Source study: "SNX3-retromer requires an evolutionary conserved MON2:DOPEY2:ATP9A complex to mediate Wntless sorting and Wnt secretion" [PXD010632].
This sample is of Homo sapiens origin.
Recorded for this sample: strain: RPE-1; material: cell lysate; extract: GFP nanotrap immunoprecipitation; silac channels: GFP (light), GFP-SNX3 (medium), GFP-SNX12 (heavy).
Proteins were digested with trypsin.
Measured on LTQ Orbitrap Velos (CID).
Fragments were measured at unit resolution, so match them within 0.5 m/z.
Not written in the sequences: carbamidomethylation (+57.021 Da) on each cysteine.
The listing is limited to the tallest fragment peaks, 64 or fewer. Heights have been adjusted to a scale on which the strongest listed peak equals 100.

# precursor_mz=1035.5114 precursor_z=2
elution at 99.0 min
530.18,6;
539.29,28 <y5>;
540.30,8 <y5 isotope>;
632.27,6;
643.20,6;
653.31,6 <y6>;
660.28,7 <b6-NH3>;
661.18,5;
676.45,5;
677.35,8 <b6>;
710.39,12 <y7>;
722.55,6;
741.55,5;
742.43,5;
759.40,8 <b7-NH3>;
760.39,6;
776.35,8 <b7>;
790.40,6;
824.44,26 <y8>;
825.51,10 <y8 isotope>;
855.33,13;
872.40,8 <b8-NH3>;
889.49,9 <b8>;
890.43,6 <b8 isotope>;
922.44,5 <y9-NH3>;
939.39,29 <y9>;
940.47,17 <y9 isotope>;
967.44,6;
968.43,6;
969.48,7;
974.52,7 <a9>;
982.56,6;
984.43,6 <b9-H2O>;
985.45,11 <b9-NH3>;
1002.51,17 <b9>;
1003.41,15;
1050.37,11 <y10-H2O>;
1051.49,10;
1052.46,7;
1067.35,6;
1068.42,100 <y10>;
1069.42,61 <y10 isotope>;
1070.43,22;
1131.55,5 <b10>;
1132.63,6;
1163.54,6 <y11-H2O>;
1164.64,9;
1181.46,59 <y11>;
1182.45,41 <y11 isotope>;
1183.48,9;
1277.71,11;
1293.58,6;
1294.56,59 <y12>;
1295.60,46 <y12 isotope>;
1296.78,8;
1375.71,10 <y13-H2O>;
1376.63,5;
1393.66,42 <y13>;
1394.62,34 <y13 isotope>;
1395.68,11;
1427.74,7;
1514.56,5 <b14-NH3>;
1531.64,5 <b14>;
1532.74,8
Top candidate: FDSNNVVLIEDNGNPVGTR(+10.01) (99%)
Monoisotopic mass: 2069.0053 Da | Error: +1.4 ppm | Share of listed intensity explained: 76% | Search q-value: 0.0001 | Protein: Large ribosomal subunit protein uL14m (MRPL14, Q6P1L8) | Precursor neutral mass: 2069.008 Da | Residues whose order the peaks leave open: F1-V6, P15-R19